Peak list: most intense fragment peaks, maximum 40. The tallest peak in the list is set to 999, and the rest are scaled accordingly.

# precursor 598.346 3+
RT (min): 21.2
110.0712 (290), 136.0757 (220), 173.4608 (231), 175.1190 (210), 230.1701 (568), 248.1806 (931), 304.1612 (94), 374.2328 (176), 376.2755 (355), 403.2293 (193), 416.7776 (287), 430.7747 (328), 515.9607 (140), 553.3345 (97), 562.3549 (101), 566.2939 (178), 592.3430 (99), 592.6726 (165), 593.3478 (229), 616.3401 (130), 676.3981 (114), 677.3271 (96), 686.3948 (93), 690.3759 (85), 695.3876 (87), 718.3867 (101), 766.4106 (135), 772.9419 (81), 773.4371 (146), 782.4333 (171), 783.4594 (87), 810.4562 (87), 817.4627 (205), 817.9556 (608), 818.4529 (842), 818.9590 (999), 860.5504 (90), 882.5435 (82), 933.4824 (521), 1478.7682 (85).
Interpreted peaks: {"376.28": "y1", "562.35": "y2", "676.40": "y3", "933.48": "y5", "374.23": "b2++", "860.55": "b3", "430.77": "b3++", "616.34": "b6++", "592.34": "prec-H2O+++", "592.67": "prec-NH3+++", "230.17": "tag ion"}
Assignment: [TMT6plex]-C[Carbamidomethyl]K[TMT6plex]IPC[Carbamidomethyl]NWK[TMT6plex], 99%
Modified residues: a TMT 6/10/11-plex tag on the N-terminus, carbamidomethylation on C1, a TMT 6/10/11-plex tag on K2, carbamidomethylation on C5 and a TMT 6/10/11-plex tag on K8
Monoisotopic mass: 1792.0097 Da
Explained intensity: 27%
Bond coverage: 5 of 7
Protein match: Pleiotrophin (PTN, P21246)
Protein positions: 85-92
Organism: Homo sapiens
Measured neutral mass: 1792.016 Da
Stretches of unproven order: C1-K2, P4-C5

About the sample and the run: Taxon: Homo sapiens. Recorded for this sample: material: sperm from semen; clinical group: normal. The proteins had been digested by trypsin. Tandem mass spectra were obtained on Orbitrap Fusion by means of HCD fragmentation.